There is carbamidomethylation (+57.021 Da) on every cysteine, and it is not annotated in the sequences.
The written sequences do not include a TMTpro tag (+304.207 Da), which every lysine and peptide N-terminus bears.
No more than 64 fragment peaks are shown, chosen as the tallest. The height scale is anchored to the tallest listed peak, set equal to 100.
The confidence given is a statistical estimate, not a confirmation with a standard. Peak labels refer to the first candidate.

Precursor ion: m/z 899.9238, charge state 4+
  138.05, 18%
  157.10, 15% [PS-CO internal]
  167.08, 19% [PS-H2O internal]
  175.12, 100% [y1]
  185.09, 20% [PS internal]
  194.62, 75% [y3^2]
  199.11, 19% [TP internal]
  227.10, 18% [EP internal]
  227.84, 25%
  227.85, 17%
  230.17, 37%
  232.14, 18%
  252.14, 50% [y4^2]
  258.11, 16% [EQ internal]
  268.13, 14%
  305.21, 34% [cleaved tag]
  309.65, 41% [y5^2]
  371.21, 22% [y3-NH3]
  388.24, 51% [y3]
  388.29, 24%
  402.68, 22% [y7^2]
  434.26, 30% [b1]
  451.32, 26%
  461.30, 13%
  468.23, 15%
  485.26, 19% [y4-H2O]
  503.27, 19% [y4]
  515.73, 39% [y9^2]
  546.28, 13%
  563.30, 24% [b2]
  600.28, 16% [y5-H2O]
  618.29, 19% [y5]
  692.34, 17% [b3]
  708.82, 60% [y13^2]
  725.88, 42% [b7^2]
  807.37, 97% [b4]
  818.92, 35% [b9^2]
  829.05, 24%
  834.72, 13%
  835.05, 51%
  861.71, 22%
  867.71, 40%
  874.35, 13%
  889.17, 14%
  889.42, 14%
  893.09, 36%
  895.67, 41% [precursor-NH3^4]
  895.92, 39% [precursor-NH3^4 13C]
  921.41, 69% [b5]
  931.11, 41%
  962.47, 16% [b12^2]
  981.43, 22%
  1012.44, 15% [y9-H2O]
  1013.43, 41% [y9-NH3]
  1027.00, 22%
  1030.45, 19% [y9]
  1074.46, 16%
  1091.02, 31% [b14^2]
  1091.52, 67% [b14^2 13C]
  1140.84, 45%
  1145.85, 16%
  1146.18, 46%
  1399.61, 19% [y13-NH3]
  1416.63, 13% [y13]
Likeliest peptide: EEEDNPKGEGTEQEPSTTPEADDDGRR (99%)
Modified residues: only the fixed ones
Formula: C133[13C]14H232N38[15N]4O62
Calculated monoisotopic mass: 3595.6643 Da
Explained intensity: 66%
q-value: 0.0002
Protein match: Cleavage and polyadenylation specificity factor subunit 1 (CPSF1, Q10570)
Location: 545-571
Taxon: Homo sapiens
Measured neutral mass: 3595.666 Da
Order not shown by the fragments: P6-K7, G8-E9, G10-E12, Q13-E14, P15-T18, P19-E20, A21-D22, G25-R26

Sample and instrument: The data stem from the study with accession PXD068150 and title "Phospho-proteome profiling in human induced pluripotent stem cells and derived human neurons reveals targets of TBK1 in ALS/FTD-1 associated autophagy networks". Source organism: Homo sapiens. The study identifies TBK1 phosphorylation targets linked to ALS/FTD by comparing isogenic induced pluripotent stem cell lines with different TBK1 genotypes, both as proliferating stem cells and as induced excitatory neurons. Samples were multiplexed with TMTpro 18-plex labels and analysed by phosphoproteomics normalised to protein abundance. Experimental condition: method: TMTpro 18-plex, Orbitrap HCD MS2. Digestion enzyme: trypsin. The spectra were recorded with HCD fragmentation.